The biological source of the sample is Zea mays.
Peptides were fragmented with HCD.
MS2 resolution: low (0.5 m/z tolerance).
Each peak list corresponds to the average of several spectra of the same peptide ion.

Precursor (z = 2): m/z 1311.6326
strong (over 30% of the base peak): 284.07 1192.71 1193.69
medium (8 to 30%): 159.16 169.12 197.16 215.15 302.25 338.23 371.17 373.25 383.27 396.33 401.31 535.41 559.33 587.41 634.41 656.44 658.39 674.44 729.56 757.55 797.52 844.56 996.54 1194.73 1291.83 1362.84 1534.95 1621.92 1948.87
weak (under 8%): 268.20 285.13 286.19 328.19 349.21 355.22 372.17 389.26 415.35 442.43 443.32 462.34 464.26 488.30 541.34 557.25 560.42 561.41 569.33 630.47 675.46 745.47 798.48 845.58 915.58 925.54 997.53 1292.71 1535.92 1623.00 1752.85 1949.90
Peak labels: 349.21 -> y3 +AMK; 464.26 -> y4 +D; 535.41 -> y5 +A; 634.41 -> y6 +V; 797.52 -> y7 +Y; 925.54 -> y8 +Q; 996.54 -> y9 +A; 1192.71 -> y11 +PV; 1291.83 -> y12 +V; 1362.84 -> y13 +A; 1534.95 -> y15 +GD; 1621.92 -> y16 +S; 1752.85 -> y17 +M; 215.15 -> b2 +DV; 302.25 -> b3 +S; 401.31 -> b4 +V; 587.41 -> b5 +W; 674.44 -> b6 +S; 197.16 -> b2-H2O; 284.07 -> b3-H2O; 383.27 -> b4-H2O; 569.33 -> b5-H2O; 656.44 -> b6-H2O; 373.25 -> a4; 559.33 -> a5; 159.16 -> immonium W; 675.46 -> b6 isotope; 798.48 -> y7 isotope; 997.53 -> y9 isotope; 1193.69 -> y11 isotope; 1292.71 -> y12 isotope; 1535.92 -> y15 isotope; 1623.00 -> y16 isotope
Best candidate: DVSVWSPVMSGDAVPVAQYVADAMK
How sure: 99%
Monoisotopic mass: 2621.2506 Da | Bonds covered: 18 of 24